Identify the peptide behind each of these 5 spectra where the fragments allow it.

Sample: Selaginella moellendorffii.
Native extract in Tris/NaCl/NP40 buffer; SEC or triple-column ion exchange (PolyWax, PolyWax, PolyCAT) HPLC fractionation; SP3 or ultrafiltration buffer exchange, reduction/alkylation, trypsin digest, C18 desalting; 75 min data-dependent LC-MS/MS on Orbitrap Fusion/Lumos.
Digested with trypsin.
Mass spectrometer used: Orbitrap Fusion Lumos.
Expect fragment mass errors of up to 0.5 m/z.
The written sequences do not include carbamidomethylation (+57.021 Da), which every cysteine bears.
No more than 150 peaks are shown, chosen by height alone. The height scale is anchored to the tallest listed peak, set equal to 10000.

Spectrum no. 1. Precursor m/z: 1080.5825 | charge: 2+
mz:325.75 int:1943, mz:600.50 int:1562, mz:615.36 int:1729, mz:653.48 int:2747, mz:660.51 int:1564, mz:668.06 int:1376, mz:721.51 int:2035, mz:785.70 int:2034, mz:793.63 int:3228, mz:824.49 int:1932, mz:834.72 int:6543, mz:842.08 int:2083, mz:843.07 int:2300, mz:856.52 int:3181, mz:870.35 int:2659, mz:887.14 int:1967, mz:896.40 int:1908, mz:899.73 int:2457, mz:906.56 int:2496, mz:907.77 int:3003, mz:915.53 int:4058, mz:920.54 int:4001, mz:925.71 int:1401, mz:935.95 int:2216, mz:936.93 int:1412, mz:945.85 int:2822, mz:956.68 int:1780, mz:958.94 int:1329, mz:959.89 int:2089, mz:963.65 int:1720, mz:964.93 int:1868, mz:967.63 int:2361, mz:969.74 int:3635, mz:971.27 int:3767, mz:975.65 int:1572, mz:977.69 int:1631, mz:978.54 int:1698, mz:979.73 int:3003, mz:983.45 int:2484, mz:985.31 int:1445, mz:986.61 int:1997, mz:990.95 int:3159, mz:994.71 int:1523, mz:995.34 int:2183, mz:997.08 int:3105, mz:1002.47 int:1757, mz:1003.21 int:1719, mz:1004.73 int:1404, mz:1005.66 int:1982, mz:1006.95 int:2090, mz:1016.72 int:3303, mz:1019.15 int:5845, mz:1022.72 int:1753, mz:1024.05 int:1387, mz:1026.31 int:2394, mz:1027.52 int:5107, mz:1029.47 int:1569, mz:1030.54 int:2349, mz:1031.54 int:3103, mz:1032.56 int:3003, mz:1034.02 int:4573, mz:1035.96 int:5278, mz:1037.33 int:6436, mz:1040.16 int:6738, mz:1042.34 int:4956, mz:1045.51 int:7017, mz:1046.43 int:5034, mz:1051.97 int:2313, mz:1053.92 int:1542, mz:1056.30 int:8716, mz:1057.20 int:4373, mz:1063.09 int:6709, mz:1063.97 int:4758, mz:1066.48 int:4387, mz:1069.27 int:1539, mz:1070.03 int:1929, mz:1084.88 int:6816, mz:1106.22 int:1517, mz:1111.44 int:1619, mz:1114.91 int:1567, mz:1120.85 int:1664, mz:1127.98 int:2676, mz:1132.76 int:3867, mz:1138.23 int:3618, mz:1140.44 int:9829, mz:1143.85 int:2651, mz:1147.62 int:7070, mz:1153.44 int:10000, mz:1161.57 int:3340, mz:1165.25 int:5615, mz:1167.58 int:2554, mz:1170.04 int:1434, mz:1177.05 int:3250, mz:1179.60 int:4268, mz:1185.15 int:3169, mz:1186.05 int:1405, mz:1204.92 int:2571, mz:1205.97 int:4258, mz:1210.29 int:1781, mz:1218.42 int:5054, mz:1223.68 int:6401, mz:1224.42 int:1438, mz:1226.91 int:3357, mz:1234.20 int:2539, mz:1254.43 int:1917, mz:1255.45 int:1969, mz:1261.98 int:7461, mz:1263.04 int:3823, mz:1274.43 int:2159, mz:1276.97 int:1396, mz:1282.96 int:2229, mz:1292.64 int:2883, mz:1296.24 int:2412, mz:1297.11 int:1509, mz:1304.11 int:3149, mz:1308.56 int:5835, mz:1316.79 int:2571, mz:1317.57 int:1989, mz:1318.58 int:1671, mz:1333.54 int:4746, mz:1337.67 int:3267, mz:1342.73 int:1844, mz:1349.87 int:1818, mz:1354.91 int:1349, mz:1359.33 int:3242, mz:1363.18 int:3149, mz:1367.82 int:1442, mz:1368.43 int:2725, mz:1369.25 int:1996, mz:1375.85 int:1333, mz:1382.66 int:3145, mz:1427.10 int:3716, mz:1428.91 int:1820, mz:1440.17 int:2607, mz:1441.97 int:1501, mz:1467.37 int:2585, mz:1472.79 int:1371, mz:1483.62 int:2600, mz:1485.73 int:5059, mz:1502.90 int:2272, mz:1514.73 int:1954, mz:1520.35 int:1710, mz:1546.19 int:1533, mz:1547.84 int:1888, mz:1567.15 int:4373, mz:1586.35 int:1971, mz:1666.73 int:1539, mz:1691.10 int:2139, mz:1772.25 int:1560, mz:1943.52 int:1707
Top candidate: AEAVVSGALTGGAVAIAADFIEK
Assignment confidence: 40%
Other candidates: TRRDLALWMAEVQTLEAR as its M+1 isotope - 5%; another sequence or form - 55%
The evidence is split between these peptides.
Matched peaks for the leading candidate: 793.63 y7, 899.73 b10, 906.56 y8, 956.68 b11, 977.69 y9, 1045.51 y22^2+, 1084.88 b13, 1147.62 y11, 1204.92 y12, 1261.98 y13, 1263.04 y13 isotope, 1349.87 b16-H2O, 1363.18 y14, 1367.82 b16, 1691.10 y18, 1772.25 b20

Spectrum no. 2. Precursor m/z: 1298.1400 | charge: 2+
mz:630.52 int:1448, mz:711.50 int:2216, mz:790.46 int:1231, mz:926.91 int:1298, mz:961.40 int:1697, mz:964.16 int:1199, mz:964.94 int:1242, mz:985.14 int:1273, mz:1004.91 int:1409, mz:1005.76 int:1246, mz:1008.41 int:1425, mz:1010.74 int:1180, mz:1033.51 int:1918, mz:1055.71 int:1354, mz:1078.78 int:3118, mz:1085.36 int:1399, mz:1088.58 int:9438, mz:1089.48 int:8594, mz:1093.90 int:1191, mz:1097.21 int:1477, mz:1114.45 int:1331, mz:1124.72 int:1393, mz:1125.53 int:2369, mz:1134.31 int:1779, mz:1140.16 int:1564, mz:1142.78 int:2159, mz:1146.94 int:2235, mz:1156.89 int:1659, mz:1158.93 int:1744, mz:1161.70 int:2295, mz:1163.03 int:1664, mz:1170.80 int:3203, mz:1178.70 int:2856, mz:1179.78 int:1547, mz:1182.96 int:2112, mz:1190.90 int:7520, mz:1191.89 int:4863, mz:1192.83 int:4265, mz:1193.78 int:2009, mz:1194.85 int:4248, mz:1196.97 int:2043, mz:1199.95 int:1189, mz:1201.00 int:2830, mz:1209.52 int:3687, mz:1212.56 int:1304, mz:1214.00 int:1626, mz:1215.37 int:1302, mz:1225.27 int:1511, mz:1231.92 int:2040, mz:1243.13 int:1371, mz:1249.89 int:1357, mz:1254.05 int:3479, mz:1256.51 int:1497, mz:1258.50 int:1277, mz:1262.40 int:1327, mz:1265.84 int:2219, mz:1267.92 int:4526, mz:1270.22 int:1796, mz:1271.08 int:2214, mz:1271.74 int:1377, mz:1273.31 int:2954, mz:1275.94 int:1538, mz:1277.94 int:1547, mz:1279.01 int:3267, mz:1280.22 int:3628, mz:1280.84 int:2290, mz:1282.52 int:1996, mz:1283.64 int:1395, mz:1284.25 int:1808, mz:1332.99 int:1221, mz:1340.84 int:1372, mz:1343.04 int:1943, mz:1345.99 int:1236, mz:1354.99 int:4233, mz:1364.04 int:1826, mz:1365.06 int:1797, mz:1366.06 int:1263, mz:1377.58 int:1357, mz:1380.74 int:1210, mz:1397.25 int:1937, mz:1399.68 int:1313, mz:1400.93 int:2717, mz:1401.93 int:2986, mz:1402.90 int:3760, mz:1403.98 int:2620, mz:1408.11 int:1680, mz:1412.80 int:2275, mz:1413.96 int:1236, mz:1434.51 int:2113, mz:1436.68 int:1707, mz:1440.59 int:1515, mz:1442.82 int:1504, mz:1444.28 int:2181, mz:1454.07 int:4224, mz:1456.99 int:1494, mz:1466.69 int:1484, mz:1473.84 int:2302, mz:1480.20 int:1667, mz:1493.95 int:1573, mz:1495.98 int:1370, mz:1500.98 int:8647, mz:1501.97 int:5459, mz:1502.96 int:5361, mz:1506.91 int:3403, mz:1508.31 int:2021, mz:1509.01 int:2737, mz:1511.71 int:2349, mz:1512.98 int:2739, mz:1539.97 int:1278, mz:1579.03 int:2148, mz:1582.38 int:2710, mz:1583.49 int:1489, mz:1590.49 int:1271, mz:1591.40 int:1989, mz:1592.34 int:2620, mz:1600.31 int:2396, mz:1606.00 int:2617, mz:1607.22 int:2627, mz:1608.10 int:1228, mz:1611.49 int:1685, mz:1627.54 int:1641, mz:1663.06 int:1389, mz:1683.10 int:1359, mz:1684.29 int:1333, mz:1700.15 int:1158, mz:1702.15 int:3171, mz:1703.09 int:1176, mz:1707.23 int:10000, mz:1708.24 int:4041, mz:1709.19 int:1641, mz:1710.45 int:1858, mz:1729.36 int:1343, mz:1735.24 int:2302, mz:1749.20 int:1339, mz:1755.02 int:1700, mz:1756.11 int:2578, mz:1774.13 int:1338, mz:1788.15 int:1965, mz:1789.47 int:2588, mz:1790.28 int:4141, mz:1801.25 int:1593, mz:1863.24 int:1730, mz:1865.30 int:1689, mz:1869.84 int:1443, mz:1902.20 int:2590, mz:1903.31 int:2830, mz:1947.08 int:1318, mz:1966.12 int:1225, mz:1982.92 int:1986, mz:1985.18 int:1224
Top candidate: no confident match

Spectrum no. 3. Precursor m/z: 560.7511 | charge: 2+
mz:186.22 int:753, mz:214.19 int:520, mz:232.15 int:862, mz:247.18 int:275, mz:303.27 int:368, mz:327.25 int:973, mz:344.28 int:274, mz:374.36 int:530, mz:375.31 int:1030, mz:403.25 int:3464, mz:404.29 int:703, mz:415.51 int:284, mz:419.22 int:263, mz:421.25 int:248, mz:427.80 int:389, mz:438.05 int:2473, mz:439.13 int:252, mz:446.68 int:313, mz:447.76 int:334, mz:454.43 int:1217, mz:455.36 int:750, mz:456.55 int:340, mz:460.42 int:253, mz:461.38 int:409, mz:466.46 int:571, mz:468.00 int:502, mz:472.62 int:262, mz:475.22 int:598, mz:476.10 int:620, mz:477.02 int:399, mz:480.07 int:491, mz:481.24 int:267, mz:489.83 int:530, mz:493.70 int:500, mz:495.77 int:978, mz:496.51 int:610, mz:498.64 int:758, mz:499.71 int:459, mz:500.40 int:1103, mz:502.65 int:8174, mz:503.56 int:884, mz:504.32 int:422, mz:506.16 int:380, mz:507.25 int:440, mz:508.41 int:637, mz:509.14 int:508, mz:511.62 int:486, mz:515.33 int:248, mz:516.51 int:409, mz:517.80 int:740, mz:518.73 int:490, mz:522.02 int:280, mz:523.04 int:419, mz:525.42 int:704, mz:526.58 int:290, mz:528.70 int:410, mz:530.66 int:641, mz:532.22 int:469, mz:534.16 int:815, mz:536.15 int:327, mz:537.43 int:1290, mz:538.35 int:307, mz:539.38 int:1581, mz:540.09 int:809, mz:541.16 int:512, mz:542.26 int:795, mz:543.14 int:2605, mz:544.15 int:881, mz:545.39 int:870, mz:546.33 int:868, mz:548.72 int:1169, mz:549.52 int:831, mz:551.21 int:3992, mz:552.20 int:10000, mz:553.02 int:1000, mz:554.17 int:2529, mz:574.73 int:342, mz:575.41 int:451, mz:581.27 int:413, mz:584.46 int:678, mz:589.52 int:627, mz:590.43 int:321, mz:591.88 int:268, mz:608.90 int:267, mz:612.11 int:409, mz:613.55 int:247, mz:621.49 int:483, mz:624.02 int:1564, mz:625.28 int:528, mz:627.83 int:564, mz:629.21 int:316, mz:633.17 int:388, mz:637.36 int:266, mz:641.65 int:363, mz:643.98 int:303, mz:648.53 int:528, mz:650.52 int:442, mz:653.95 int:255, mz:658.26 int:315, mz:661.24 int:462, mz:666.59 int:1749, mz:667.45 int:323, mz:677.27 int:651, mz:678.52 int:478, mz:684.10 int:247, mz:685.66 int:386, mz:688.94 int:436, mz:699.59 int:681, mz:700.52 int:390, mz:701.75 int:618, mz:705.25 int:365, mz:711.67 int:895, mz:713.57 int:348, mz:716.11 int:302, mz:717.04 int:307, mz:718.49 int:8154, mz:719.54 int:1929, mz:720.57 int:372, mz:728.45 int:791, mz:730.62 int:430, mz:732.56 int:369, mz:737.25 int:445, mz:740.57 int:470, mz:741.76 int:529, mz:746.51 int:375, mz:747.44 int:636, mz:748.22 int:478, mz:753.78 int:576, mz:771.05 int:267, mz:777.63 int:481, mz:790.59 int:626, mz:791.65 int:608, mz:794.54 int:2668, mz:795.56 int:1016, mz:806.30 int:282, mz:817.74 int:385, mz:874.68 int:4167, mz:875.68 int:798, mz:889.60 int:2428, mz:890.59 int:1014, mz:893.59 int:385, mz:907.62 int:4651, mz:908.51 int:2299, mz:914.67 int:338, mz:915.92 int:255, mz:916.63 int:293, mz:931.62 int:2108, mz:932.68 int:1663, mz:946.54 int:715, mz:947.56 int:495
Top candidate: (+42.01)-M(+15.99)NVEEEVGR
Assignment confidence: 55%
Other candidates: another sequence or form - 45%
Matched peaks: 232.15 y2, 375.31 a3, 403.25 b3, 404.29 b3 isotope, 460.42 y4, 552.20 prec-H2O^2+, 718.49 y6, 719.54 y6 isotope, 889.60 b7, 890.59 b7 isotope, 931.62 y8, 946.54 b8, 947.56 b8 isotope

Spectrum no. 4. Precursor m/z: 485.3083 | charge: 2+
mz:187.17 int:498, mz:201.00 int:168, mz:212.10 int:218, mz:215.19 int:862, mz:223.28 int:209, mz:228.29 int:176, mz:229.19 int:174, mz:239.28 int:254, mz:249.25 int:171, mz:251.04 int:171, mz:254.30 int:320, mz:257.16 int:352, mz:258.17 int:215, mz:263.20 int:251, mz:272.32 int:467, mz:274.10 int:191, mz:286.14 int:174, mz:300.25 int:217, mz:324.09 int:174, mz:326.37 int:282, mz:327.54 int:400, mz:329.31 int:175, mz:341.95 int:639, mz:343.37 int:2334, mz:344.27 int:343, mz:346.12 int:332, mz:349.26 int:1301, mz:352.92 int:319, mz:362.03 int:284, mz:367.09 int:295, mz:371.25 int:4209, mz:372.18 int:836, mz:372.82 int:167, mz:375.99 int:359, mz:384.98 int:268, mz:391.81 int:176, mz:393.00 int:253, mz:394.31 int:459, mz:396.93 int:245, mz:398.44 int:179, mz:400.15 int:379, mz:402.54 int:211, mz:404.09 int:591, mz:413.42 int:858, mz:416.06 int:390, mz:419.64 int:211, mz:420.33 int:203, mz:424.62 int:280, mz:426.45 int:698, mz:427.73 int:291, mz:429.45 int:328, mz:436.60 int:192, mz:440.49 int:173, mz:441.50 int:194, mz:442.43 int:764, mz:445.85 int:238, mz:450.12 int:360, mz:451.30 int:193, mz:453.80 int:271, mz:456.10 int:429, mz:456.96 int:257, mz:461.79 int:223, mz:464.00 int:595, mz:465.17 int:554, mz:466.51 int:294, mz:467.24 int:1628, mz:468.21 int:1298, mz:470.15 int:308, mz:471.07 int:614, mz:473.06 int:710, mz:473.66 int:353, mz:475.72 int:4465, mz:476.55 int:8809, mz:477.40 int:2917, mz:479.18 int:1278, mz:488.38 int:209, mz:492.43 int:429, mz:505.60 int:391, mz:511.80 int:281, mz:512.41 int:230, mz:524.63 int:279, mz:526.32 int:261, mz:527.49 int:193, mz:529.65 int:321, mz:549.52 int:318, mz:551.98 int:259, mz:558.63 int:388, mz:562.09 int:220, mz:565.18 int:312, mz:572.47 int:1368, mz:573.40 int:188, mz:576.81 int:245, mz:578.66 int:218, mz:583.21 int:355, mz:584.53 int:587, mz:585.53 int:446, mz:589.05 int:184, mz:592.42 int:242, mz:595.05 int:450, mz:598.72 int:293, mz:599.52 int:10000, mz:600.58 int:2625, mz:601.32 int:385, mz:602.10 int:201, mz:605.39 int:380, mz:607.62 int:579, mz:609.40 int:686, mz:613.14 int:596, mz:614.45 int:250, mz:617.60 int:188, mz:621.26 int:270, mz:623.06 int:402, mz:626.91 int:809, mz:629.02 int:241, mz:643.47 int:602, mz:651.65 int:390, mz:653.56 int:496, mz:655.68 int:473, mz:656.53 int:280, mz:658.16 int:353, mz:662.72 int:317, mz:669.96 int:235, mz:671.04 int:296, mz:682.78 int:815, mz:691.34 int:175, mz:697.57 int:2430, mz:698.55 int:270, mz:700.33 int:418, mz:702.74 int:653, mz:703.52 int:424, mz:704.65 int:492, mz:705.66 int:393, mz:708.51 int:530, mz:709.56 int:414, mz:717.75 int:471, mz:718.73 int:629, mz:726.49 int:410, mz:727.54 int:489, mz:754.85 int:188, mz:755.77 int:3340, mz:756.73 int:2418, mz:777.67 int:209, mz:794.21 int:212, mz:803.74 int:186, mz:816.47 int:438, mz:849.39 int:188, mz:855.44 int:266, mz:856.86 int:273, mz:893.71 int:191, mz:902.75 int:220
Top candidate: LTGVPTLIR
Assignment confidence: 35%
Other candidates: another sequence or form - 65%
Matched peaks: 215.19 b2, 272.32 b3, 343.37 a4, 371.25 b4, 372.18 b4 isotope, 476.55 prec-H2O^2+, 599.52 y5, 600.58 y5 isotope, 755.77 y7

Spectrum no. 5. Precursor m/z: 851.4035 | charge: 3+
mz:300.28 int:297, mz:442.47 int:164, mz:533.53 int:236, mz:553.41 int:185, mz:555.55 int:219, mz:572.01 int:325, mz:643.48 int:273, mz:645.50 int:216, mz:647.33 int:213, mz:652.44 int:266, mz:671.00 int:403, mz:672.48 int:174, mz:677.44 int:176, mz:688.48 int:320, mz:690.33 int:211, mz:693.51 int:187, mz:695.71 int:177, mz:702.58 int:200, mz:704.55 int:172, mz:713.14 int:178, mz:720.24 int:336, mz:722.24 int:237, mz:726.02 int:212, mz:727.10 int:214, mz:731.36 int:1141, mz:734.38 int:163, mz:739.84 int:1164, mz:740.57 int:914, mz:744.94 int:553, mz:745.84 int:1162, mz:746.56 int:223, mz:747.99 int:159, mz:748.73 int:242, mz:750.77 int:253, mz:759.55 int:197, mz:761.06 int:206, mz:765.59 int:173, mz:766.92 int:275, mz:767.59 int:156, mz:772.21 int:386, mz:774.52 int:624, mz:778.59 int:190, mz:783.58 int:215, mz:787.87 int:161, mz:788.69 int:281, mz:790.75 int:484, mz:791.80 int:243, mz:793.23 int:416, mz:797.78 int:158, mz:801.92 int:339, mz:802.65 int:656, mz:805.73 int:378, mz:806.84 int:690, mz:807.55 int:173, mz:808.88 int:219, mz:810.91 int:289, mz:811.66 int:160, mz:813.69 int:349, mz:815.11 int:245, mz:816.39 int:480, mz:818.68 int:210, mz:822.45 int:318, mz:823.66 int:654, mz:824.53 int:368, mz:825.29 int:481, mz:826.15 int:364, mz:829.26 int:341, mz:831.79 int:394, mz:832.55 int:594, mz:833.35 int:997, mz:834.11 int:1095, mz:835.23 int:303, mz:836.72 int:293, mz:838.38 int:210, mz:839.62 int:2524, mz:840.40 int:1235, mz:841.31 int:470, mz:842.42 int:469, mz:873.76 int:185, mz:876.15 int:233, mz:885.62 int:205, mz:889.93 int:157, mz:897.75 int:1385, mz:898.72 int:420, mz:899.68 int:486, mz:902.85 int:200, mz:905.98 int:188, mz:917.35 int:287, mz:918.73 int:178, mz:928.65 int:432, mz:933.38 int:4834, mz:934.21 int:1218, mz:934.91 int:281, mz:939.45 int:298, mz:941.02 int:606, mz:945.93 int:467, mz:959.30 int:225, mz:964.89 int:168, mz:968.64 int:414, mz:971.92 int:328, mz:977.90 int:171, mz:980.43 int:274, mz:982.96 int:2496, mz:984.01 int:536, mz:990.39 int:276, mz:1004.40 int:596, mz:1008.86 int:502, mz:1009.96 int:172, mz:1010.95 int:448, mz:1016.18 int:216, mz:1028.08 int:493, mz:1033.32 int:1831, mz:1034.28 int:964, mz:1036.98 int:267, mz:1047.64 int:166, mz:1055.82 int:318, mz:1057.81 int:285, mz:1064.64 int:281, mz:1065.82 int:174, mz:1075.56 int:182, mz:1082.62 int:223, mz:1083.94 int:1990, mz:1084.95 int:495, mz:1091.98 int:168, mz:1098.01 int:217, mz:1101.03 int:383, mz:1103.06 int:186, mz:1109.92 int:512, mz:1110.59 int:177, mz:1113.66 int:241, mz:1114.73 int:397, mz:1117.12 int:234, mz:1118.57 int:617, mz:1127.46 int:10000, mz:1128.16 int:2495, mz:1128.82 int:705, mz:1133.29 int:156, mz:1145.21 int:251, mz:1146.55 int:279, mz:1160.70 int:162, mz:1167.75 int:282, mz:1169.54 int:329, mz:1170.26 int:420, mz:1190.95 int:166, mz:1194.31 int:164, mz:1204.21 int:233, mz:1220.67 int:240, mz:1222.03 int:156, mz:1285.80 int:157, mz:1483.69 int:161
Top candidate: LWSTTVAAEDFDLVSFNAGEHDK
Assignment confidence: 85%
Other candidates: another sequence or form - 15%
Calculated monoisotopic mass: 2551.1867 Da
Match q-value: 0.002
Protein's organism: Selaginella moellendorffii
Residues the ladder does not order: L1-W2, T5-V6, A8-D10, F11-V14, F16-K23
Matched peaks: 300.28 b2, 688.48 b6, 739.84 y13^2+, 745.84 y21-H2O^3+, 897.75 y16^2+, 917.35 y8, 933.38 y17^2+, 1004.40 y9, 1033.32 y19^2+, 1083.94 y20^2+, 1127.46 y21^2+